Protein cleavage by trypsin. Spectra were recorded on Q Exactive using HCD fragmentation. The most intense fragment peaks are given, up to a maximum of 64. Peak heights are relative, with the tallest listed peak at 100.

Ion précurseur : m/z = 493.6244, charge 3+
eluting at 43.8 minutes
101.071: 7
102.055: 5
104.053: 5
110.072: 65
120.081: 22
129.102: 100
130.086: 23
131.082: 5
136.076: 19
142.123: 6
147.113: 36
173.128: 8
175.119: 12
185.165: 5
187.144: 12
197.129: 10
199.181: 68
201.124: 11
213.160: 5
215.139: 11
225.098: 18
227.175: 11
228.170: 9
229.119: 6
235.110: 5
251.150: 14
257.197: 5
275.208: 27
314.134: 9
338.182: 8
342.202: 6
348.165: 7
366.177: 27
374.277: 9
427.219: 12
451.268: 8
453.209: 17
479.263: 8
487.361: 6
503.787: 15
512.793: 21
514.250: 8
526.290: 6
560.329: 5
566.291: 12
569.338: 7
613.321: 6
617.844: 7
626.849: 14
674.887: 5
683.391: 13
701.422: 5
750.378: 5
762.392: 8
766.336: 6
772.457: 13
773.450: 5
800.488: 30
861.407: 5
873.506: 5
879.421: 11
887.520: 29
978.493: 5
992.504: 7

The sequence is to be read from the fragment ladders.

The precursor ion at m/z 493.6244 carries charge 3+, so its neutral mass is 1477.851 Da.

y-ion series, C-terminus onward, starting at 19.018 (water plus a proton):
y1 147.113: +128.095 = K
y2 275.208: +128.095 = K
y3 374.277: +99.069 = V
y4 487.361: +113.084 = L/I
y(n) 800.488: +313.127 = a gap that this step does not resolve
y(n) 887.520: +87.032 = S
Taking the last y ion from MH+ leaves 591.34 = a gap that this step does not resolve

b-ion series, N-terminus onward, starting at 1.007 (a proton):
b2 227.175: +226.168 = perhaps L/I + L/I
b3 342.202: +115.027 = D
b(n) 992.504: +650.302 = a gap that this step does not resolve

The complement of y 887.520 lies 250.14 from b 342.202: possibly H + L/I (order not shown)

Partial sequence: [gap 226.168]D[gap 250.14]S[gap 313.127]LVKK. L = Leu or Ile.

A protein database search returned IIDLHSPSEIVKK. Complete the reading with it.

226.168: II, 226.168 by calculation
250.14: LH, 250.143 by calculation
313.127: PSE, 313.127 by calculation
The peptide's calculated mass is 1477.850 Da.

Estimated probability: 99%
What each peak is:
| m/z | ion |
|---|---|
| 129.10 | y1-H2O |
| 199.18 | a2 |
| 110.07 | imm H |
| 147.11 | y1 |
| 800.49 | y7 |
| 887.52 | y8 |
| 275.21 | y2 |
| 366.18 | int DLH |
| 130.09 | y1-NH3 |
| 512.79 | y9 2+ |
| 225.10 | int HS |
| 453.21 | int DLHS |
| 503.79 | y9-H2O 2+ |
| 626.85 | y11 2+ |
| 251.15 | int LH |
| 683.39 | y12 2+ |
| 427.22 | int PSEI |
| 227.18 | b2 |
| 201.12 | int ID-CO |
| 374.28 | y3 |
| 228.17 | int VK |
| 314.13 | int PSE |
| 338.18 | int LHS |
| 479.26 | int IDLH |
| 569.34 | y10 2+ |
| 992.50 | b9 |
| 617.84 | y11-H2O 2+ |
| 526.29 | int PSEIV |
| 487.36 | y4 |
| 342.20 | b3 |
| 229.12 | int ID |
| 560.33 | y10-H2O 2+ |
| 257.20 | y2-H2O |
| 213.16 | int IV |
| 102.06 | imm E |
| 185.17 | int IV-CO |